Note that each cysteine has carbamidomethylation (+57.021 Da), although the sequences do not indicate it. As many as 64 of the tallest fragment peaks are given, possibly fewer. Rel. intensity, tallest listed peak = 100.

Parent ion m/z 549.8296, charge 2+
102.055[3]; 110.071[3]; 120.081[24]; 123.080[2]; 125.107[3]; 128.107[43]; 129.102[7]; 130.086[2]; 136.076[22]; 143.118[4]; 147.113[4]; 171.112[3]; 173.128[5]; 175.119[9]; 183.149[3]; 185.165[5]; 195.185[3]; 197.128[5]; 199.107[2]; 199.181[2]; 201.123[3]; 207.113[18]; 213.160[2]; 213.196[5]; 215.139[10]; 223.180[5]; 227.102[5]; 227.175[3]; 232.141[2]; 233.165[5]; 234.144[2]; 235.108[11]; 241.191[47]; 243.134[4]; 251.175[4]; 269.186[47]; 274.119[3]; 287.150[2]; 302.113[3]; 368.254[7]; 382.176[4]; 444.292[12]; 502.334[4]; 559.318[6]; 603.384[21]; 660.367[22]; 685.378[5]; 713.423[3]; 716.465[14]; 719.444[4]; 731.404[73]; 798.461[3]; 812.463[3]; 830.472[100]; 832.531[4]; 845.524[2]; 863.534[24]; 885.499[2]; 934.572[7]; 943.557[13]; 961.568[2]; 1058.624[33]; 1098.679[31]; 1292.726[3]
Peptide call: [Acetyl]-ILVATDLVGR, probability 0.75 / another sequence or form, probability 0.25
Peak identities: 128.107 is a1 | 143.118 is int VA-CO | 171.112 is int VA | 175.119 is y1 | 185.165 is int LV-CO | 213.160 is int LV | 232.141 is y2 | 241.191 is a2 | 251.175 is b2-H2O | 269.186 is b2 | 368.254 is b3 | 444.292 is y4 | 559.318 is y5 | 660.367 is y6 | 731.404 is y7 | 812.463 is y8-H2O | 830.472 is y8 | 943.557 is y9

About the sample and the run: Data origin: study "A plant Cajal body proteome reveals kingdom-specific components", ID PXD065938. The sample was prepared from Nicotiana benthamiana. Sample conditions: material: leaf nuclear fractions and isolated Cajal bodies; extract: fluorescence-activated sorted nuclei and particles, crosslink reversed; method: label-free, Orbitrap Exploris 480, top20 HCD; pooled peak list. Protease used: trypsin. Note that fragments of known charge are reported as if singly charged.